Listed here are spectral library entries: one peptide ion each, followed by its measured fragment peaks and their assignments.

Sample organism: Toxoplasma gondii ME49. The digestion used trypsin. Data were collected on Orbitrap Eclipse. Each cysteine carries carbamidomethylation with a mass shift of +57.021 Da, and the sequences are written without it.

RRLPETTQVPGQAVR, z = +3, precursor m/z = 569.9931
101.070 [626](Imm-Q) 110.071 [529]
120.080 [478] 143.117 [711](int. AV-CO)
157.108 [580](b2^2) 157.133 [1032]
158.092 [651](y1-NH3) 171.111 [530](int. AV)
175.118 [2975](y1) 185.128 [1877]
203.665 [534] 240.132 [1180]
246.158 [701] 298.170 [566]
304.079 [555] 312.699 [800]
314.182 [1523](y6^2) 326.698 [1028](b5^2)
345.976 [610] 427.746 [725](b7^2)
460.259 [825] 469.765 [1436]
477.777 [2325] 491.775 [4539](b8^2)
527.310 [3219] 530.301 [865](y5)
533.230 [797] 534.237 [879]
541.310 [2610](b9^2) 555.317 [1141]
561.270 [3379] 563.986 [1288](precursor-H2O^3)
627.357 [10000](y6) 661.292 [669]
668.380 [793] 682.371 [2385](b12^2)
703.899 [1960] 717.894 [1395](b13^2)
726.425 [1392](y7) 736.409 [805](b6-NH3)
753.439 [693](b6) 767.420 [632](b14^2)
783.343 [743] 784.346 [1242]
809.362 [1035] 810.366 [1922]
824.959 [2071] 855.385 [1997]
881.404 [1609] 954.450 [1317]
955.498 [648] 965.504 [1404](b8-NH3)
982.450 [1118] 1025.485 [1053]
1056.572 [640](y10) 1181.877 [628]
1420.393 [669]
Probability: 99%

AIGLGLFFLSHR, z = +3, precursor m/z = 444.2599
110.071 [622](Imm-H) 116.071 [376]
120.081 [4893](Imm-F) 129.102 [739]
136.076 [659] 143.118 [4504](int. IG-CO)
147.113 [632] 157.133 [9292](a2)
158.092 [463](y1-NH3) 159.077 [321]
159.091 [317] 171.113 [2253](int. IG)
173.128 [339](int. LS-CO) 175.119 [3154](y1)
185.128 [1705](b2) 187.107 [334]
187.144 [630] 197.128 [381]
201.123 [434](int. LS) 211.143 [339]
211.181 [316] 212.103 [321]
215.140 [406] 218.151 [316]
225.098 [409](int. SH) 228.134 [3821](int. GLG)
232.141 [4128] 233.165 [569]
239.175 [534] 242.151 [672](b3)
246.126 [349] 260.198 [333]
267.150 [676](int. FF-CO) 272.170 [563]
273.160 [657] 284.197 [345](int. IGL)
287.213 [318] 295.145 [1277](int. FF)
296.197 [502] 312.177 [988](y2)
313.150 [532] 313.224 [1350]
318.181 [778](int. GLF) 330.183 [1016](y5^2)
341.217 [404](int. IGLG) 345.140 [458]
375.202 [561] 382.179 [327](y3-NH3)
386.243 [322] 399.210 [3765](y3)
403.720 [710](y6^2) 427.195 [780]
460.279 [466] 488.772 [947](y8^2)
512.294 [4478](y4) 534.234 [917]
573.827 [411](y10^2) 642.337 [540](y5-NH3)
651.436 [344] 659.362 [7832](y5)
789.404 [592](y6-NH3) 806.429 [10000](y6)
919.513 [965](y7) 976.532 [4844](y8)
Probability: 99%